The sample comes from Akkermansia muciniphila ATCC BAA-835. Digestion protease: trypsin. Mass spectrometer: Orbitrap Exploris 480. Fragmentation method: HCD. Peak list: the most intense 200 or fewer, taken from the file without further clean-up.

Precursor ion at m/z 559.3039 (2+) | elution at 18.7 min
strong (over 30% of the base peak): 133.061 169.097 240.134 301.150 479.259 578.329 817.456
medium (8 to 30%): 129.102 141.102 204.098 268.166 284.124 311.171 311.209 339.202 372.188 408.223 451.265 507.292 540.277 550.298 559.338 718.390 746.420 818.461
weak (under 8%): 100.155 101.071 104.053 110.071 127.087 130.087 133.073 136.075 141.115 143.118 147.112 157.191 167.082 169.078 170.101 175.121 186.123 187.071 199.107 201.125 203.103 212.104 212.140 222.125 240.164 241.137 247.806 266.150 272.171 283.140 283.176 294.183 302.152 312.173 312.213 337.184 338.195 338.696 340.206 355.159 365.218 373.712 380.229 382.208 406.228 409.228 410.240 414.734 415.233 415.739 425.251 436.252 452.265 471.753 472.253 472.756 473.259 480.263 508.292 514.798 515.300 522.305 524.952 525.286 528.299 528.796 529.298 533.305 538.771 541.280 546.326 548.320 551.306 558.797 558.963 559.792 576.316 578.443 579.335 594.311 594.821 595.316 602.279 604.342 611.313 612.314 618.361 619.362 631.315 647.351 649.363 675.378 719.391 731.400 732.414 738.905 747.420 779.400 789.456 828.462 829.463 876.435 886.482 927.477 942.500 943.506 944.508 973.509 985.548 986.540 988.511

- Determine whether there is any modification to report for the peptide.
  No, there is none to report.

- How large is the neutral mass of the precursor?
  From (m/z − 1.00728) × 2 we get 1116.593 Da.

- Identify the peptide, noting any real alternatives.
  APAVPAAPAAPAN - 99%

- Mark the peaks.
  y1 at 133.061 | y2 at 204.098 | y3 at 301.150 | y4 at 372.188 | y6 at 540.277 | y7 at 611.313 | y9 at 779.400 | b2 at 169.097 | b3 at 240.134 | b4 at 339.202 | b5 at 436.252 | b6 at 507.292 | b7 at 578.329 | b8 at 675.378 | b9 at 746.420 | b10 at 817.456 | b12 at 985.548 | y2-17 at 187.071 | y3-18 at 283.140 | y3-17 at 284.124 | y4-17 at 355.159 | b3-18 at 222.125 | a2 at 141.102 | a3 at 212.140 | a4 at 311.209 | a10 at 789.456 | prec-18(2+) at 550.298 | int. PAV at 268.166 | int. AAPA at 311.171 | int. PAVP at 365.218 | int. PAAPA at 408.223 | int. PAAPAA at 479.259 | b2 isotope at 170.101 | b3 isotope at 241.137 | y3 isotope at 302.152 | int. AAPA isotope at 312.173 | a4 isotope at 312.213 | b4 isotope at 340.206 | int. PAAPA isotope at 409.228 | int. PAAPAA isotope at 480.263 | b6 isotope at 508.292 | y6 isotope at 541.280 | b7 isotope at 579.335 | y7 isotope at 612.314 | b9 isotope at 747.420 | b10 isotope at 818.461
Looks chimeric with: TTKRPSGVDIMASGPNAGTQLK, 4+, precursor 558.05. Ions: y1 at 147.112 | b2 at 203.103 | y5 at 546.326 | y7 at 731.400 | y8 at 828.462 | b9 at 942.500